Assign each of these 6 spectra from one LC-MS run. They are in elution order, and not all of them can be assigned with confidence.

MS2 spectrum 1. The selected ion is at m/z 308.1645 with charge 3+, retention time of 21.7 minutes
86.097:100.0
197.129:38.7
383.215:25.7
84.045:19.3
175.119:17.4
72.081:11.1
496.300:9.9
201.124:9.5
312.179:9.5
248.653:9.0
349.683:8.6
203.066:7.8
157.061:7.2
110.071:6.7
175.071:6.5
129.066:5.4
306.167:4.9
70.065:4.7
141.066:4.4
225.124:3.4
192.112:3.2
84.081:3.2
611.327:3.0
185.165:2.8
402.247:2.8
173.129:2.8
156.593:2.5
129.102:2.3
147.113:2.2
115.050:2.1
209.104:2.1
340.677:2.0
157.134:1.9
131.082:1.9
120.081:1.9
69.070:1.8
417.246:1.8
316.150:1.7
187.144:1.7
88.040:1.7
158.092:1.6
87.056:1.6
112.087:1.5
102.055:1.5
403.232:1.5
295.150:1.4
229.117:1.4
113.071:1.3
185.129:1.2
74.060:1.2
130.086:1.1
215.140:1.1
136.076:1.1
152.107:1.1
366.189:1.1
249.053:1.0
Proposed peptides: none found

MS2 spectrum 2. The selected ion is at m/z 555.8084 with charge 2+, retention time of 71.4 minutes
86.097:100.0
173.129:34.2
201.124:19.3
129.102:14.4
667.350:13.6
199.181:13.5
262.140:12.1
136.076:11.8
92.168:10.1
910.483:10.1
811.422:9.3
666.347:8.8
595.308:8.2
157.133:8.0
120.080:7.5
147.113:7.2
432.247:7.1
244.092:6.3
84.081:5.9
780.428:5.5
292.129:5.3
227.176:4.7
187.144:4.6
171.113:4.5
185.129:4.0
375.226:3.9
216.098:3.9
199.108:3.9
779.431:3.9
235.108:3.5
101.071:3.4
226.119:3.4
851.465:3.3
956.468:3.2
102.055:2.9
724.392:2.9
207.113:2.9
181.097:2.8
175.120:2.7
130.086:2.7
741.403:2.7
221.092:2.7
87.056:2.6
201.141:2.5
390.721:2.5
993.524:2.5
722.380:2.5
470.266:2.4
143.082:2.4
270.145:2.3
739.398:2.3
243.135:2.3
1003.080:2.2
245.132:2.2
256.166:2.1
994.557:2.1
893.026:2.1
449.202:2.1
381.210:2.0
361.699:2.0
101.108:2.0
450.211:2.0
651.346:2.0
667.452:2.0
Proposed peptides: none found

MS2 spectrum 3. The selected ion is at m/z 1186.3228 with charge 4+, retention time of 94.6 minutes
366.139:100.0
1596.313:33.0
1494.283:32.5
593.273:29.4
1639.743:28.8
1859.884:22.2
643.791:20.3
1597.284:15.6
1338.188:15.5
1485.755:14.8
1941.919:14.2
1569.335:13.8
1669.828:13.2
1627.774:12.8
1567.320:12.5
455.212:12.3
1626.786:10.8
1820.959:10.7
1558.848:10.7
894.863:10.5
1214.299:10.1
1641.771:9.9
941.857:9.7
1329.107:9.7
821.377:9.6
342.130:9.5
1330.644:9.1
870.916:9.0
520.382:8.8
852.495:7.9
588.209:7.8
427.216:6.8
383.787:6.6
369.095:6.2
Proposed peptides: no reliable match

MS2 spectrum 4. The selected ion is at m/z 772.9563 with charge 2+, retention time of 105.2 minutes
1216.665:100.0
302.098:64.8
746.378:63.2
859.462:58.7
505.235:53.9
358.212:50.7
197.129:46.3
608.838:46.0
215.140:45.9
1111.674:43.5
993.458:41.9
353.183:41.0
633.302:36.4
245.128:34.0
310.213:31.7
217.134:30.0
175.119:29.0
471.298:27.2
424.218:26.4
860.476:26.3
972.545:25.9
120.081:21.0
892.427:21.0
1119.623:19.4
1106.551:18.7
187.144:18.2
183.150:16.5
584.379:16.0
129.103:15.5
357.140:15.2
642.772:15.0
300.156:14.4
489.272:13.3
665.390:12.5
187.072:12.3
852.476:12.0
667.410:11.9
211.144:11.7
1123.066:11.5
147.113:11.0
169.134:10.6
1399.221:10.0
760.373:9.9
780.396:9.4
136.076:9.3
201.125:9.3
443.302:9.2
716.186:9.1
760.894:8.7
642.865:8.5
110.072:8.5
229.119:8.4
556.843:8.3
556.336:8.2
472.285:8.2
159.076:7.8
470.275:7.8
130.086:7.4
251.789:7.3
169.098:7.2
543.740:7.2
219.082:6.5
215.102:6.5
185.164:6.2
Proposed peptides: none found

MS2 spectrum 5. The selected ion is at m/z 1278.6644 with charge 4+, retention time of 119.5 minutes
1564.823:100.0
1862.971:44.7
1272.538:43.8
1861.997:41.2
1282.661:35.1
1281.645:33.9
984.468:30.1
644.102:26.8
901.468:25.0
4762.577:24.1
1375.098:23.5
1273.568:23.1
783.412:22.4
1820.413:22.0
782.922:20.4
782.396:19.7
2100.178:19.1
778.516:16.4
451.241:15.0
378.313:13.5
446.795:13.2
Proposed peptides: none found

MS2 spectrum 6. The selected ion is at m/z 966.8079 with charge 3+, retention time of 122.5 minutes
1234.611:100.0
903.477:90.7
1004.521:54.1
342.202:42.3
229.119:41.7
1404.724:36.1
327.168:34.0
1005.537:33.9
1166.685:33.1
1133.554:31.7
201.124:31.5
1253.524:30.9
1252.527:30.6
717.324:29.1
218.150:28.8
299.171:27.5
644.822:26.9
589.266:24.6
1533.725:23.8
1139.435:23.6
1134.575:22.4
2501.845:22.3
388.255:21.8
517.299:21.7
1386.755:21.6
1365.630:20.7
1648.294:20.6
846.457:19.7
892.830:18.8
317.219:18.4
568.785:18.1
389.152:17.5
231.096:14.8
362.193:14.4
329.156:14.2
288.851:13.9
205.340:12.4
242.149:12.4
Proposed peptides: no reliable match

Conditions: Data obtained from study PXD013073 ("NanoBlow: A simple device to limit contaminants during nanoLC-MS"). Sample organism: Mus musculus. The study tests a simple gas-curtain device (NanoBlow) that keeps contaminant ions out of the mass spectrometer inlet during nanoLC-MS. A mouse brain tryptic digest was injected repeatedly at two peptide loads to follow contaminant build-up and peptide identifications over many injections. Whole mouse brain lysed in SDC, reduced/alkylated, trypsin digested, HLB-SPE cleanup; Easy-nLC 1000 with 7 cm C18-AQ column, 12 or 120 min gradients, Q Exactive positive mode, top-15 DDA HCD. Experimental condition: material: brain tryptic digest; dose: 100 ng peptide injected. enzyme=trypsin. MS instrument: Q Exactive | fragmentation: HCD.